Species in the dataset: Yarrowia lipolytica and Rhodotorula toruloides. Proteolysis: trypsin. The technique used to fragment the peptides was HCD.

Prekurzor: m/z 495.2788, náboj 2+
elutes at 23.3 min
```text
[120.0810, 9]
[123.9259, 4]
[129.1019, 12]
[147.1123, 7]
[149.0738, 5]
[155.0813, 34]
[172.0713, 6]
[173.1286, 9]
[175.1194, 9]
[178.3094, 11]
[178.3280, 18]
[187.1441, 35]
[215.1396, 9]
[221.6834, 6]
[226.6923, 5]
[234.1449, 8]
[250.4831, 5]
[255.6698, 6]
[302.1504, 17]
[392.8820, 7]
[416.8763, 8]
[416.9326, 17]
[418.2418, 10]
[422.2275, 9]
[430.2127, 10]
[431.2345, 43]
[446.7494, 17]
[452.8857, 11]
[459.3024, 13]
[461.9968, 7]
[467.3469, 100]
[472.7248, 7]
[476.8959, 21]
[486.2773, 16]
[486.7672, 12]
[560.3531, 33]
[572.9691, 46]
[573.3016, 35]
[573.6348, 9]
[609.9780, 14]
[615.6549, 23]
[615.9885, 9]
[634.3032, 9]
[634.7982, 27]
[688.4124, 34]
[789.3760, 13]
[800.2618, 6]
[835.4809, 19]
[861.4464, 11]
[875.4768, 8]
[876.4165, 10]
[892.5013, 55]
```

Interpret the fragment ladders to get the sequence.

Precursor (2+) at m/z 495.2788: neutral mass 988.543 Da.

The y ions, taken from the C-terminus, build up from water plus a proton (19.018):
y1 147.1123: +128.0945 = K
y ion 459.3024: +312.1901 = a gap consistent with R + R
y ion 560.3531: +101.0507 = T
y ion 688.4124: +128.0593 = Q
y ion 835.4809: +147.0685 = F
y ion 892.5013: +57.0204 = G
From the last y ion up to MH+: 97.05 = P

For the b series, read from the N-terminus and start from a proton (1.007):
b2 155.0813: +154.0740 = a gap that could be G + P
b3 302.1504: +147.0691 = F
b4 430.2127: +128.0623 = Q

From these steps alone: PGFQT{312.1901}K.

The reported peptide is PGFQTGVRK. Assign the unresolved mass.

312.1901: GVR, 312.191 by calculation
Whole peptide: calculated 988.545 Da, measured 988.543.

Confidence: 0.99
Assigned peaks: [(892.5013, "y8"), (688.4124, "y6"), (155.0813, "b2"), (560.3531, "y5"), (835.4809, "y7"), (302.1504, "b3"), (446.7494, "y8++"), (486.2773, "precursor-H2O++"), (459.3024, "y4"), (486.7672, "precursor-NH3++"), (129.1019, "y1-H2O"), (430.2127, "b4"), (418.2418, "y7++"), (422.2275, "b8++"), (120.0810, "imm F"), (875.4768, "y8-NH3"), (147.1123, "y1")]